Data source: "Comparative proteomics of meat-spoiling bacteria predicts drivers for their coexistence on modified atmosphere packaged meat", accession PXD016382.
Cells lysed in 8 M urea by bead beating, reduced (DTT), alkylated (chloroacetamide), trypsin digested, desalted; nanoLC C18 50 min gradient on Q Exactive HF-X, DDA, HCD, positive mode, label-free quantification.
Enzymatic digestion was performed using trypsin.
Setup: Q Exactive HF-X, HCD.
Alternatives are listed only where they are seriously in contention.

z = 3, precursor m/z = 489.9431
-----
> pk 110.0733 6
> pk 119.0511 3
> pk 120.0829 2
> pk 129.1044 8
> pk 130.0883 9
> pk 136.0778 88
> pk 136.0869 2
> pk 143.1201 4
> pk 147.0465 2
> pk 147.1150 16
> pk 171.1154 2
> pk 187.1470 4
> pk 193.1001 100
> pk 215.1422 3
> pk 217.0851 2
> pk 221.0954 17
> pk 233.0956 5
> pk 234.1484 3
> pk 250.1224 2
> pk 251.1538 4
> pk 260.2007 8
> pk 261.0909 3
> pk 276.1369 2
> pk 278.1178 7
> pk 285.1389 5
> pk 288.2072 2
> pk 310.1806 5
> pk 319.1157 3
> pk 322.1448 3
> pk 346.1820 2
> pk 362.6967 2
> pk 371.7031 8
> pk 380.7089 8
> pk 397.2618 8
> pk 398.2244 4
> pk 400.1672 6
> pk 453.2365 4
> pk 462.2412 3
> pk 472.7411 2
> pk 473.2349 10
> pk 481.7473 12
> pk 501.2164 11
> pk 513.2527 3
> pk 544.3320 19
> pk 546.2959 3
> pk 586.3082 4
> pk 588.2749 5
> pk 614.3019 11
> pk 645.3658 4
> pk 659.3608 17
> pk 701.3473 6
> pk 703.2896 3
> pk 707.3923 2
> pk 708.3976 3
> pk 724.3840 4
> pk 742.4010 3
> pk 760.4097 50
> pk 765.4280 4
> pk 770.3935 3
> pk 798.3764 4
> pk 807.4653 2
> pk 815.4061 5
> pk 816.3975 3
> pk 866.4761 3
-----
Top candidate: LGRPNGEVVEELR (60%)
Fragment annotation:
m/z 288.2072: y2
m/z 546.2959: y4
m/z 645.3658: y5
m/z 171.1154: b2
m/z 724.3840: b7
m/z 362.6967: b7²⁺
m/z 143.1201: a2